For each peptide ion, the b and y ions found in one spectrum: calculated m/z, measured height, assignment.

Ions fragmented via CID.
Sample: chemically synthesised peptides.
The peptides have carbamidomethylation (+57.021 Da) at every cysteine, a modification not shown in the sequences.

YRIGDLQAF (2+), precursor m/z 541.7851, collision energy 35
459.246  1.000 (b8(2+))
846.447  0.520 (b7)
917.484  0.360 (b8)
237.123  0.240 (y2)
763.398  0.180 (y7)
166.086  0.150 (y1)
320.172  0.140 (b2)
423.727  0.130 (b7(2+))
490.277  0.110 (b4)
718.388  0.100 (b6)
303.156  0.090 (b5(2+))
605.304  0.070 (b5)
365.182  0.050 (y3)
433.256  0.050 (b3)
478.266  0.050 (y4)
460.253  0.030 (y8(2+))
650.314  0.030 (y6)

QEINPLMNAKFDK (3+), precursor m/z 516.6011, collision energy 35
532.284  1.000 (y9(2+))
589.305  0.480 (y10(2+))
645.847  0.240 (y11(2+))
853.424  0.120 (y7)
427.215  0.100 (y7(2+))
701.345  0.080 (b12(2+))
722.383  0.080 (y6)
361.695  0.060 (y6(2+))
409.208  0.020 (y3)
608.340  0.020 (y5)

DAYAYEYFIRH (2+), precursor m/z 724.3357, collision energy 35
1292.595  1.000 (b10)
1027.500  0.600 (y7)
864.436  0.530 (y6)
631.304  0.460 (y9(2+))
735.394  0.440 (y5)
572.330  0.310 (y4)
1098.537  0.260 (y8)
350.135  0.220 (b3)
549.772  0.220 (y8(2+))
666.822  0.210 (y10(2+))
421.172  0.190 (b4)
646.801  0.180 (b10(2+))
312.178  0.160 (y2)
425.262  0.140 (y3)
514.253  0.100 (y7(2+))
1023.409  0.100 (b8)
584.235  0.070 (b5)
876.341  0.070 (b7)
1136.494  0.070 (b9)
713.278  0.060 (b6)
432.722  0.030 (y6(2+))
1261.600  0.030 (y9)
368.200  0.010 (y5(2+))

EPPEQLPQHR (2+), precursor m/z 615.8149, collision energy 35
551.294  1.000 (y9(2+))
537.289  0.571 (y4)
502.767  0.428 (y8(2+))
650.373  0.143 (y5)

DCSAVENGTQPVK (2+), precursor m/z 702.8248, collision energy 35
872.447  1.000 (y8)
343.234  0.647 (y3)
1062.416  0.618 (b10)
971.516  0.500 (y9)
533.202  0.427 (b5)
743.405  0.397 (y7)
1258.537  0.338 (b12)
645.311  0.323 (y12(2+))
662.245  0.323 (b6)
1129.585  0.323 (y11)
629.362  0.250 (y6)
1042.553  0.191 (y10)
434.134  0.162 (b4)
276.065  0.118 (b2)
471.293  0.118 (y4)
776.288  0.103 (b7)
934.357  0.103 (b9)
572.340  0.074 (y5)
363.097  0.059 (b3)
565.296  0.059 (y11(2+))
833.309  0.059 (b8)

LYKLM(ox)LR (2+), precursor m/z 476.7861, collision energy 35
338.712  1.000 (y5(2+))
676.417  0.882 (y5)
548.323  0.785 (y4)
420.244  0.538 (y6(2+))
435.238  0.215 (y3)
277.155  0.118 (b2)
518.334  0.108 (b4)
288.203  0.054 (y2)
405.250  0.054 (b3)
839.481  0.054 (y6)
778.453  0.043 (b6)
175.119  0.032 (y1)
665.369  0.032 (b5)

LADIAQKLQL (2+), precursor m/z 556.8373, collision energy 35
491.290  1.000 (b9(2+))
700.435  0.480 (y6)
853.514  0.420 (b8)
413.239  0.390 (b4)
629.398  0.250 (y5)
300.155  0.230 (b3)
484.277  0.230 (b5)
612.335  0.220 (b6)
501.340  0.180 (y4)
928.546  0.150 (y8)
260.160  0.140 (y2)
427.261  0.130 (b8(2+))
740.430  0.100 (b7)
370.719  0.080 (b7(2+))
185.128  0.060 (b2)
813.519  0.060 (y7)
981.573  0.060 (b9)
373.245  0.040 (y3)
464.777  0.040 (y8(2+))
500.295  0.040 (y9(2+))

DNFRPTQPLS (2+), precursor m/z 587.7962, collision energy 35
535.275  1.000 (b9(2+))
859.406  0.550 (b7)
316.187  0.260 (y3)
478.733  0.110 (b8(2+))
533.247  0.090 (b4)
642.346  0.080 (y6)
798.447  0.030 (y7)
430.206  0.020 (b7(2+))
444.245  0.020 (y4)
530.283  0.020 (y9(2+))
731.347  0.020 (b6)
473.261  0.010 (y8(2+))
945.515  0.010 (y8)

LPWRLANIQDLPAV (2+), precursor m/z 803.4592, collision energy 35
1320.742  1.000 (b11)
744.920  0.350 (b13(2+))
286.176  0.320 (y3)
964.573  0.310 (b8)
604.333  0.240 (b10(2+))
737.446  0.230 (b6)
1207.658  0.200 (b10)
660.875  0.150 (b11(2+))
1092.631  0.140 (b9)
642.346  0.110 (y6)
851.489  0.090 (b7)
709.401  0.080 (b12(2+))
399.260  0.070 (y4)
746.917  0.060 (y13(2+))
666.409  0.050 (b5)
755.430  0.040 (y7)
553.325  0.030 (b4)
698.391  0.030 (y12(2+))
869.473  0.030 (y8)
514.287  0.020 (y5)
1209.695  0.020 (y11)
397.223  0.010 (b3)
546.819  0.010 (b9(2+))

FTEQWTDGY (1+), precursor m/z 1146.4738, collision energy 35
908.378  1.000 (b7)
692.304  0.860 (b5)
965.400  0.480 (b8)
641.257  0.450 (y5)
793.352  0.400 (b6)
769.315  0.200 (y6)
506.225  0.180 (b4)
898.358  0.100 (y7)
999.405  0.050 (y8)
455.177  0.030 (y4)
354.130  0.020 (y3)
378.166  0.020 (b3)

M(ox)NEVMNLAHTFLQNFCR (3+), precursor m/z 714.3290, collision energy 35
875.929  1.000 (y14(2+))
826.395  0.860 (y13(2+))
579.258  0.630 (b10(2+))
940.451  0.530 (y15(2+))
652.792  0.490 (b11(2+))
760.875  0.280 (y12(2+))
611.793  0.250 (y9(2+))
997.472  0.220 (y16(2+))
391.128  0.200 (b3)
647.311  0.200 (y10(2+))
703.854  0.170 (y11(2+))
724.320  0.170 (y5)
837.404  0.170 (y6)
596.261  0.150 (y4)
984.472  0.140 (y7)
490.197  0.130 (b4)
262.086  0.110 (b2)
482.218  0.090 (y3)
621.237  0.090 (b5)
773.363  0.080 (b13(2+))
1085.520  0.080 (y8)
528.734  0.070 (b9(2+))
830.385  0.070 (b14(2+))
903.919  0.060 (b15(2+))
335.150  0.040 (y2)
492.740  0.040 (y7(2+))
543.263  0.040 (y8(2+))
848.364  0.040 (b7)
919.401  0.040 (b8)
362.663  0.030 (y5(2+))
735.280  0.030 (b6)
1222.579  0.030 (y9)
983.934  0.020 (b16(2+))
1056.460  0.020 (b9)
241.613  0.010 (y3(2+))
298.634  0.010 (y4(2+))
419.205  0.010 (y6(2+))
1304.576  0.010 (b11)

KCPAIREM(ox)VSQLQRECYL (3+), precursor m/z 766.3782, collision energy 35
1005.001  1.000 (y16(2+))
1085.016  0.430 (y17(2+))
956.474  0.060 (y15(2+))
658.826  0.040 (b11(2+))
289.133  0.030 (b2)
715.368  0.030 (b12(2+))
740.340  0.030 (y5)
857.448  0.020 (b14(2+))
864.414  0.020 (y13(2+))
920.956  0.020 (y14(2+))
921.969  0.020 (b15(2+))
981.482  0.020 (y7)
1083.516  0.020 (b17(2+))
594.797  0.010 (b10(2+))
721.842  0.010 (y11(2+))
868.398  0.010 (y6)
1002.486  0.010 (b8)

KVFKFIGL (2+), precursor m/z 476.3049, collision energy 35
724.439  1.000 (y6)
823.508  0.780 (y7)
763.487  0.200 (b6)
577.371  0.130 (y5)
189.123  0.120 (y2)
382.247  0.110 (b6(2+))
375.239  0.080 (b3)
228.171  0.070 (b2)
503.334  0.070 (b4)
449.276  0.060 (y4)
650.402  0.060 (b5)
820.508  0.060 (b7)
410.758  0.050 (b7(2+))
302.207  0.040 (y3)
412.257  0.020 (y7(2+))